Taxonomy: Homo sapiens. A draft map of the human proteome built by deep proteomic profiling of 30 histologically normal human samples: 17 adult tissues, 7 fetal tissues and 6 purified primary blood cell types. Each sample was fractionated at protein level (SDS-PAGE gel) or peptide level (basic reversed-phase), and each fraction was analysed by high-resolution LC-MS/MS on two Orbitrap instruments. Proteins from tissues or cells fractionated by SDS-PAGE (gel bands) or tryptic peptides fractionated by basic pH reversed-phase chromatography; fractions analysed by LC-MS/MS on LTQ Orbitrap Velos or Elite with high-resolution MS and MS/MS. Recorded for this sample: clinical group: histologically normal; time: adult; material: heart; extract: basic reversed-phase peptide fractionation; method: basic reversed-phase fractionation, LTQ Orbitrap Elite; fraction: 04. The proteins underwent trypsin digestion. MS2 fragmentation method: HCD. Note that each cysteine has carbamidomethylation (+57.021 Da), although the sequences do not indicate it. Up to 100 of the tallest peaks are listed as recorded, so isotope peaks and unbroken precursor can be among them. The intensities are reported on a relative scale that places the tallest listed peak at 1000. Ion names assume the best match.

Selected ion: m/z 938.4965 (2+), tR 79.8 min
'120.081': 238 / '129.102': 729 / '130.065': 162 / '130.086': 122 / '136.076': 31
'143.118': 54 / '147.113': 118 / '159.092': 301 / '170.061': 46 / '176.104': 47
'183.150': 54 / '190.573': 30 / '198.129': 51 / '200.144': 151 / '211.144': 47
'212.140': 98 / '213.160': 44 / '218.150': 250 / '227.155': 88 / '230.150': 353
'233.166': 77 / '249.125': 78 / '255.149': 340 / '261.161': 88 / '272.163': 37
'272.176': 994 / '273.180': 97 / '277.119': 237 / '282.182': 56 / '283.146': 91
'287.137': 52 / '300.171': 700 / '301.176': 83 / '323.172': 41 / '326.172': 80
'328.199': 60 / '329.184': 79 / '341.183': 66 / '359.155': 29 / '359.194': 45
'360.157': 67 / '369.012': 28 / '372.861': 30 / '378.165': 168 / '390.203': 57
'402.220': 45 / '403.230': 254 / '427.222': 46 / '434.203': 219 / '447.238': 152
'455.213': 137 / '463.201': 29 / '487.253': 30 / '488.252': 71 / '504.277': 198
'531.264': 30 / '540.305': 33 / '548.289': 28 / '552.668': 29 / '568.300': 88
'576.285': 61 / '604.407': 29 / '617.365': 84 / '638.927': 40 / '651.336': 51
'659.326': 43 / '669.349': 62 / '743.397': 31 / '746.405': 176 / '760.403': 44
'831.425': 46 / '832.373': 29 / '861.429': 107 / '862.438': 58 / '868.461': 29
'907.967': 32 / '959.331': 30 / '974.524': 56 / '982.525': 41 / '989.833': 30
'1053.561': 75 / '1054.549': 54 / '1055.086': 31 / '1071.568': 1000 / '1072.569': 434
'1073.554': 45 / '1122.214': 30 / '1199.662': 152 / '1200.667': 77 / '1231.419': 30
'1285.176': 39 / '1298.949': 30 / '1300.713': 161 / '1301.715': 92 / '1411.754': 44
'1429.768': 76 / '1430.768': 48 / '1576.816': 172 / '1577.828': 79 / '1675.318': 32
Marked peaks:
147.113 y(1)
218.150 y(2)
403.230 y(4)
504.277 y(5)
617.365 y(6)
746.405 y(7)
861.429 y(8)
974.524 y(9)
1071.568 y(10)
1199.662 y(11)
1300.713 y(12)
1576.816 y(14)
300.171 b(2)
447.238 b(3)
576.285 b(4)
129.102 y(1)-H2O
130.086 y(1)-NH3
328.199 y(3)-H2O
329.184 y(3)-NH3
487.253 y(5)-NH3
1053.561 y(10)-H2O
1054.549 y(10)-NH3
1411.754 y(13)-H2O
272.176 a(2)
548.289 a(4)
183.150 internal PL-CO
211.144 internal PL
212.140 internal TK-H2O
230.150 internal TK
233.166 internal LF-CO
249.125 internal FE-CO
261.161 internal LF
277.119 internal FE
287.137 internal TGQ
326.172 internal PLD
341.183 internal ETK-H2O
359.194 internal ETK
360.157 internal FET-H2O
378.165 internal FET
390.203 internal LFE
455.213 internal PLDE
568.300 internal PLDEL
669.349 internal PLDELT
120.081 F immonium
159.092 W immonium
273.180 a(2) iso1
301.176 b(2) iso1
862.438 y(8) iso1
1072.569 y(10) iso1
1200.667 y(11) iso1
1301.715 y(12) iso1
1577.828 y(14) iso1
Likeliest peptide: WLFETKPLDELTGQAK
Estimated probability: 0.99
Molecular formula: C87H134N20O26
Calculated mass: 1874.9778 Da
Mass error: +0.3 ppm
Bonds covered: 13 of 15
From protein: Xin actin-binding repeat-containing protein 1 (XIRP1, Q702N8)
Organism: Homo sapiens
Neutral mass: 1874.978 Da